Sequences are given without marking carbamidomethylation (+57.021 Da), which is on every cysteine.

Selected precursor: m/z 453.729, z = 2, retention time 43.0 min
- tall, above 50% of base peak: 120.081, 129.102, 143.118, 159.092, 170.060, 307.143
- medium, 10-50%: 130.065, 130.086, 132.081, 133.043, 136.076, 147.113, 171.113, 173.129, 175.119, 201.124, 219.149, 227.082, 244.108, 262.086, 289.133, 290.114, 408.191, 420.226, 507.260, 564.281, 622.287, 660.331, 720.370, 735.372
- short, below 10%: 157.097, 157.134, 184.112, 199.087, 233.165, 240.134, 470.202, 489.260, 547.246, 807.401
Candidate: WGVGSICK
How sure: very high
Not ruled out: nothing close
PTMs: only the fixed ones
Monoisotopic mass: 905.4429 Da
Species: Mus musculus
Measured neutral mass: 905.443 Da
Residues the ladder does not order: none
Interpreted peaks: {"307.14": "y2", "159.09": "imm(W)", "129.10": "y1-H2O", "147.11": "y1", "564.28": "y5", "720.37": "y7", "130.09": "y1-NH3", "507.26": "y4", "133.04": "imm(C(cam))", "289.13": "y2-H2O", "244.11": "b2", "420.23": "y3", "290.11": "y2-NH3"}

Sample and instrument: The sample was prepared from Mus musculus. Experimental condition: material: prostate; treatment: untreated; time: 8 weeks. Proteolysis was carried out with trypsin. Data were collected with HCD fragmentation on Q Exactive.